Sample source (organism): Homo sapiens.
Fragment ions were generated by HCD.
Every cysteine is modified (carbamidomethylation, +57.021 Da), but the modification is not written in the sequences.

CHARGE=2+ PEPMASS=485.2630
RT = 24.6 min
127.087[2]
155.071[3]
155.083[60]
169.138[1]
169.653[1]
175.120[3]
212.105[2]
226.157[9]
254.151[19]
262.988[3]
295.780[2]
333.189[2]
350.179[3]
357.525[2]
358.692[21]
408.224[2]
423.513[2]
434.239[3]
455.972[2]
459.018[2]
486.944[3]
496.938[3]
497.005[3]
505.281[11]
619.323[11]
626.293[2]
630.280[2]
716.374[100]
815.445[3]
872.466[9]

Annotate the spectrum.
175.120 -> y1 +R, 333.189 -> y3 +TG, 434.239 -> y4 +T, 505.281 -> y5 +A, 619.323 -> y6 +N, 716.374 -> y7 +P, 358.692 -> y7^2+, 815.445 -> y8 +V, 408.224 -> y8^2+, 872.466 -> y9 +G, 155.083 -> b2 +PG, 254.151 -> b3 +V, 350.179 -> y7-17^2+, 127.087 -> a2, 226.157 -> a3, 212.105 -> int(PN)

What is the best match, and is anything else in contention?
PGVPNATTGR - secure

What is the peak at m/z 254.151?
The peak at m/z 254.151 is the ion b3, which here means the first 3 residues (PGV), charge 1+.

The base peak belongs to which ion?
The peak at m/z 716.374 is y7: the last 7 residues (PNATTGR), charge 1+.

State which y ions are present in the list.
y1, y3, y4, y5, y6, y7, y8 and y9.